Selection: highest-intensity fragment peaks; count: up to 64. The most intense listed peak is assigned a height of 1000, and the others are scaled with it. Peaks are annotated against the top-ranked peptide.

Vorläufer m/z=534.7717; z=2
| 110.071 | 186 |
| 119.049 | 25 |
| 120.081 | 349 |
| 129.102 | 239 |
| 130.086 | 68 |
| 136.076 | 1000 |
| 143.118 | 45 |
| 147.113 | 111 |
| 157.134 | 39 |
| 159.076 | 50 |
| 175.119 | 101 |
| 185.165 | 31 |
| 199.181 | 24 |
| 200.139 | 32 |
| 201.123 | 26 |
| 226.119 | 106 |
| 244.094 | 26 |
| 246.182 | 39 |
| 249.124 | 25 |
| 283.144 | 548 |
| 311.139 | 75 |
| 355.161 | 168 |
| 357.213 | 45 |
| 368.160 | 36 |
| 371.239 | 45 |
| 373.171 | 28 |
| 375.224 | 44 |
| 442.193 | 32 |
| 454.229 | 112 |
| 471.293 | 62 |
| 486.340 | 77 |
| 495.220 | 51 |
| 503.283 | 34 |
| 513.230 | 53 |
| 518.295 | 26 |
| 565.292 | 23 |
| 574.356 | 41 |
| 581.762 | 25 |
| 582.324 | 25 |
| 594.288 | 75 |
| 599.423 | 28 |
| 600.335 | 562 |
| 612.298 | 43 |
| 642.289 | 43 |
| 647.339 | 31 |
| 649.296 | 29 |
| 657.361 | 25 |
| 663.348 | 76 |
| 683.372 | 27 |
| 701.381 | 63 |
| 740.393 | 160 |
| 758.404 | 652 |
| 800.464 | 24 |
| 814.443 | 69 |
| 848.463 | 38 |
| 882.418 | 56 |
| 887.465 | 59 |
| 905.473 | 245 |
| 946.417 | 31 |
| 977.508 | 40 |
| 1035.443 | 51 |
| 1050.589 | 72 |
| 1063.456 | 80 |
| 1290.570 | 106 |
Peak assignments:
ion	m/z
y1 +K	147.113
y2 +V	246.182
y3 +E	375.224
y4 +Q	503.283
y5 +P	600.335
y6 +T	701.381
y7 +G	758.404
y8 +F	905.473
b2 +YF	311.139
b3 +G	368.160
y1-H2O	129.102
y1-NH3	130.086
y3-H2O	357.213
y5-H2O	582.324
y6-H2O	683.372
y7-H2O	740.393
y8-H2O	887.465
a2	283.144
internal GT	159.076
internal PQ	226.119
internal PQE	355.161
internal PQEV	454.229
immonium F	120.081
immonium Y	136.076
Peptide call: YFGTPQEVK (0.99)
Mass error: +0.1 ppm; Share of listed intensity explained: 71%; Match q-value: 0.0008; Observed mass: 1067.529 Da; Cleavage: one end was not made by the enzyme

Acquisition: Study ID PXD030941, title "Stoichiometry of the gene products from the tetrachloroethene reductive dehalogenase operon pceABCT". Digestion was done with trypsin. Instrument | Orbitrap Exploris 480.